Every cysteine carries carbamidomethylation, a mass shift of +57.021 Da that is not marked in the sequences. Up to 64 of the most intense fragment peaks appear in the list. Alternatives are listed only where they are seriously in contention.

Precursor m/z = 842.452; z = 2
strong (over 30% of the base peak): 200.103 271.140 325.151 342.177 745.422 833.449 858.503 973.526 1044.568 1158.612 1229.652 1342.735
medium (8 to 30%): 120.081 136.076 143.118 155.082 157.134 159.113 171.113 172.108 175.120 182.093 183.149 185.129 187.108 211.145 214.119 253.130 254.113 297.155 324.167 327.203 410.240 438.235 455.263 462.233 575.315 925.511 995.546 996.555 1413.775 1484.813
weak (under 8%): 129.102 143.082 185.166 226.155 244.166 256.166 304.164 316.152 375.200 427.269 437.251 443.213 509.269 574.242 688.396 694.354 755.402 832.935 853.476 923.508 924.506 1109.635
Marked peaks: y1 = 175.12; y2 = 304.16; y3 = 375.20; y4 = 462.23; y5 = 575.32; y6 = 688.40; y7 = 745.42; y8 = 858.50; y9 = 973.53; y10 = 1044.57; y11 = 1158.61; y12 = 1229.65; y13 = 1342.74; y14 = 1413.78; y15 = 1484.81; b2 = 200.10; b3 = 271.14; b4 = 342.18; b5 = 455.26; b2-H2O = 182.09; b3-H2O = 253.13; b3-NH3 = 254.11; b4-H2O = 324.17; b4-NH3 = 325.15; b5-H2O = 437.25; b5-NH3 = 438.24; b6-NH3 = 509.27; b8-NH3 = 694.35; a2 = 172.11; a5 = 427.27; precursor-H2O(2+) = 833.45; internal AA = 143.08; internal LG-CO = 143.12; internal AL-CO = 157.13; internal LG = 171.11; internal AL = 185.13; internal AAA = 214.12; internal AAL = 256.17; internal AAAL = 327.20
Suggested sequence: QAAALANADLGLLSAER (prob. 0.99)
Modified residues: none
Formula: C71H122N22O25
Calculated monoisotopic mass: 1682.8951 Da
Share of listed intensity explained: 78%
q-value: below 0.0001
Order not shown by the fragments: Q1-A2

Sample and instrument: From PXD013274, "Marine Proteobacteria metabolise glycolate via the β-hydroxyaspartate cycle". The specimen is from Paracoccus denitrificans PD1222. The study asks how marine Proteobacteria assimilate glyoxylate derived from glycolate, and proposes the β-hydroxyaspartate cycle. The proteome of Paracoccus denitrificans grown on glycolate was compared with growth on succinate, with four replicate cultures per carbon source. Sample details: strain: PD1222; material: cells; time: mid-exponential phase; extract: SDS lysate, tryptic peptides (SP3). For digestion, trypsin was used. Spectra were acquired on Q Exactive.